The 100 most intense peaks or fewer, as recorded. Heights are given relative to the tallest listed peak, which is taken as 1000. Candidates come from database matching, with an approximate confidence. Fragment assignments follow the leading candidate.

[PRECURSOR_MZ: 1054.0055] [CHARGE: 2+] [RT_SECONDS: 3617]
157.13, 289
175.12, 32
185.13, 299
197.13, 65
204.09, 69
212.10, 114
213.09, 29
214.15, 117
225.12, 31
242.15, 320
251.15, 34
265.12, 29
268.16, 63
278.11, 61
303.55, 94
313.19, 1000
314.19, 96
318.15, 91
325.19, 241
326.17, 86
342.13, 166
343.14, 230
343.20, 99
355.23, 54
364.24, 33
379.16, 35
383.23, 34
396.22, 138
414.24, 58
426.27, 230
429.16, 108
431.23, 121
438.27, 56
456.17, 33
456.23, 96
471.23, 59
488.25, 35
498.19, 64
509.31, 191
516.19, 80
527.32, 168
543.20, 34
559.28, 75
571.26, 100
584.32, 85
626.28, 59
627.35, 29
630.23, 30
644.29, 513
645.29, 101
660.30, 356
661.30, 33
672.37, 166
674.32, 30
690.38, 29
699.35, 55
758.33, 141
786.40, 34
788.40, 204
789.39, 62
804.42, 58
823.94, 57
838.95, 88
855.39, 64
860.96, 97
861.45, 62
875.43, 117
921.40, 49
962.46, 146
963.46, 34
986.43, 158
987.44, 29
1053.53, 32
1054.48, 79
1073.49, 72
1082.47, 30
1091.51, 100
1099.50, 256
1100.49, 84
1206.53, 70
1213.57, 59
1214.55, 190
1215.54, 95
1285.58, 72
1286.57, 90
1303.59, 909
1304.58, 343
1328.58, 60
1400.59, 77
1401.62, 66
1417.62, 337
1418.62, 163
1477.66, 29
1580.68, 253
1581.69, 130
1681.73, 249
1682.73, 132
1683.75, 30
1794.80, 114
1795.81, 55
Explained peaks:
| m/z | ion |
|---|---|
| 660.30 | y6 |
| 788.40 | y7 +K |
| 875.43 | y8 +S |
| 962.46 | y9 +S |
| 1091.51 | y10 +E |
| 1206.53 | y11 +D |
| 1303.59 | y12 +P |
| 1417.62 | y13 +N |
| 1580.68 | y14 +Y |
| 1681.73 | y15 +T |
| 185.13 | b2 +AI |
| 313.19 | b3 +Q |
| 426.27 | b4 +L |
| 527.32 | b5 +T |
| 690.38 | b6 +Y |
| 804.42 | b7 +N |
| 1073.49 | y10-H2O |
| 1285.58 | y12-H2O |
| 1286.57 | y12-NH3 |
| 1400.59 | y13-NH3 |
| 509.31 | b5-H2O |
| 672.37 | b6-H2O |
| 157.13 | a2 |
| 212.10 | int NP |
| 213.09 | int PD |
| 214.15 | int IQ-CO |
| 242.15 | int IQ |
| 265.12 | int TY |
| 278.11 | int YN |
| 325.19 | int QLT-H2O |
| 342.13 | int PDE |
| 343.14 | int PNM |
| 343.20 | int QLT |
| 355.23 | int IQL |
| 379.16 | int TYN |
| 429.16 | int PDES |
| 456.23 | int PNMI |
| 516.19 | int PDESS |
| 644.29 | int PDESSK |
| 314.19 | b3 13C |
| 645.29 | int PDESSK 13C |
| 661.30 | y6 13C |
| 963.46 | y9 13C |
| 1304.58 | y12 13C |
| 1418.62 | y13 13C |
| 1581.69 | y14 13C |
| 1682.73 | y15 13C |
Likeliest peptide: AIQLTYNPDESSKPNMIDA
Reliability: 0.99
PTMs: none
Molecular formula: C90H143N23O33S
Monoisotopic mass: 2105.9939 Da
Precursor error: +1.2 ppm
Explained intensity: 70%
Protein: Fibrinogen gamma chain (FGG, P02679)
Measured neutral mass: 2105.996 Da
Peptide ends: one end was not made by the enzyme
Order taken from the database: A1-I2, P14-A19

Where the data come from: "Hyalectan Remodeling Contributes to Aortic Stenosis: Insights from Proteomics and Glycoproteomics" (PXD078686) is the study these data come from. Sample species: Homo sapiens. Human aortic valve leaflets from heart transplant donors (controls) and from patients with calcific aortic valve disease, the latter split into noncalcified and calcified regions, were profiled by extracellular matrix proteomics to study hyalectan remodelling. This dataset holds the guanidine hydrochloride (core matrisome) extracts. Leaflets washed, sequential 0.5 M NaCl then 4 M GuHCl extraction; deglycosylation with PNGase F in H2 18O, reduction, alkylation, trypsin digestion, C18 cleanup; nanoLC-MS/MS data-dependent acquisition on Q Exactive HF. Experimental condition: material: aortic valve leaflet; extract: 4 M guanidine hydrochloride extract (core matrisome), deglycosylated. Proteolysis: trypsin. Spectra from Q Exactive HF, fragmentation method HCD.